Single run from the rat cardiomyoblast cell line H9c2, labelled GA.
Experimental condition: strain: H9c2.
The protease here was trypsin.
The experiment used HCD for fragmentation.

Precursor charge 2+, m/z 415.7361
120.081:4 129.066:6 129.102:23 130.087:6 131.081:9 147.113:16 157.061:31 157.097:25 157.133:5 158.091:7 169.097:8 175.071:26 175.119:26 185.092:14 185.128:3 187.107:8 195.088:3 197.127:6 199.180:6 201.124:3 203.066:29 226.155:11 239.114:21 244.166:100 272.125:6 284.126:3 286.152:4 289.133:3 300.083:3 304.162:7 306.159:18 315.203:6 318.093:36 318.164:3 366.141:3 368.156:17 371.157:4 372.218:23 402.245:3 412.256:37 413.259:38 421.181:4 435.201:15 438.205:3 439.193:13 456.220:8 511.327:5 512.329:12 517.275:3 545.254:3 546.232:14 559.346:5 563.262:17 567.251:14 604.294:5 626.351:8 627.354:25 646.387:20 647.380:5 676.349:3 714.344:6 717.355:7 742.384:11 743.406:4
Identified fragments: y1 +K (147.113), y2 +P (244.166), y5 +TTL (559.346), y7++ +PS (372.218), b2 +SP (185.092), b3 +S (272.125), y1-H2O (129.102), y1-NH3 (130.087), y2-H2O (226.155), a2 (157.097)
Likeliest peptide: SPSTTLPK, high
Calculated mass: 829.4545 Da
Precursor error: +3.7 ppm
Matched intensity: 28%
Measured neutral mass: 829.458 Da
Further peaks fit a co-eluting peptide: THEAQIQEMR [z=3] - y1 (175.119), b2 (239.114), y2 (306.159), b3 (368.156), y3 (435.201), b4 (439.193), y4 (563.262), b5 (567.251), y5 (676.349)